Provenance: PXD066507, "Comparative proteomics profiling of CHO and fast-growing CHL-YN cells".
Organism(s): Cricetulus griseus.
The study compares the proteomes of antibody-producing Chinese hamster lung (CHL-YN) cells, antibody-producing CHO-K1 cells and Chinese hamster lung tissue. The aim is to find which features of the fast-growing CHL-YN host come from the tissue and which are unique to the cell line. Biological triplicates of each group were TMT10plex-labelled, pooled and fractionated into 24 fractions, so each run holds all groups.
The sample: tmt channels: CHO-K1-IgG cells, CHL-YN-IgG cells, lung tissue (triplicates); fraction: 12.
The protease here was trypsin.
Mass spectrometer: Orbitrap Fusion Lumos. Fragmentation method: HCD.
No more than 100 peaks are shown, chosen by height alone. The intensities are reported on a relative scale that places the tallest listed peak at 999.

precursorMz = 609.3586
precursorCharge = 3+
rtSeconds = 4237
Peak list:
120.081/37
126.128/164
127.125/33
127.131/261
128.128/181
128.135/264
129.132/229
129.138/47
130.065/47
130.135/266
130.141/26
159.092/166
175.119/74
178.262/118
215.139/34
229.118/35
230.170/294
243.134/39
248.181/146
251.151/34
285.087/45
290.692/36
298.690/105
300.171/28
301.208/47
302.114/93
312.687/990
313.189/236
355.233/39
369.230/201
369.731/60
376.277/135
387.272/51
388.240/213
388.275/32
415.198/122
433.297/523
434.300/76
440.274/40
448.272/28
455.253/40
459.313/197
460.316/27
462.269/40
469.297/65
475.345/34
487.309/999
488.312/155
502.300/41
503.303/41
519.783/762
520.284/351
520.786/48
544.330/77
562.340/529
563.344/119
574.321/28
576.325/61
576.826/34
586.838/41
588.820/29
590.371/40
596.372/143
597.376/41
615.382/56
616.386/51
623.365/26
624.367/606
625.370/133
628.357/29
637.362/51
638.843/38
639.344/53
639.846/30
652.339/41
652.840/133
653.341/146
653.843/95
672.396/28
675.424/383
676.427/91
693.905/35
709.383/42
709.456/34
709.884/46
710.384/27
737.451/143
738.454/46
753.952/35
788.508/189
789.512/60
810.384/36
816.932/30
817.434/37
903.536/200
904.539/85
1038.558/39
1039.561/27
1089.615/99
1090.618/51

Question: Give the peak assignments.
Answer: 376.277 -> y_1, 433.297 -> y_2, 562.340 -> y_3, 675.424 -> y_4, 788.508 -> y_5, 903.536 -> y_6, 1089.615 -> y_7, 301.208 -> b_1, 388.240 -> b_2, 487.309 -> b_3, 624.367 -> b_4, 312.687 -> b_4++, 737.451 -> b_5, 369.230 -> b_5++, 462.269 -> b_6++, 1038.558 -> b_7, 519.783 -> b_7++, 576.325 -> b_8++, 544.330 -> y_3-H2O, 469.297 -> b_3-H2O, 459.313 -> a_3, 596.372 -> a_4, 709.456 -> a_5, 215.139 -> internal LE-CO, 229.118 -> internal DL, 243.134 -> internal LE, 251.151 -> internal HL, 300.171 -> internal LW, 302.114 -> internal WD, 415.198 -> internal LWD, 159.092 -> W immonium, 230.170 -> tag ion, 126.128 -> reporter ion, 127.125 -> reporter ion, 127.131 -> reporter ion, 128.128 -> reporter ion, 128.135 -> reporter ion, 129.132 -> reporter ion, 129.138 -> reporter ion, 130.135 -> reporter ion, 130.141 -> reporter ion, 313.189 -> b_4++ iso1, 369.731 -> b_5++ iso1, 434.300 -> y_2 iso1, 460.316 -> a_3 iso1, 488.312 -> b_3 iso1, 520.284 -> b_7++ iso1, 520.786 -> b_7++ iso2, 563.344 -> y_3 iso1, 576.826 -> b_8++ iso1, 597.376 -> a_4 iso1, 625.370 -> b_4 iso1, 676.427 -> y_4 iso1, 738.454 -> b_5 iso1, 789.512 -> y_5 iso1, 904.539 -> y_6 iso1, 1039.561 -> b_7 iso1, 1090.618 -> y_7 iso1

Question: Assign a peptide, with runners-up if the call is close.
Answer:
  (+229.16)-ASVHLWDLLEGK(+229.16) - 0.99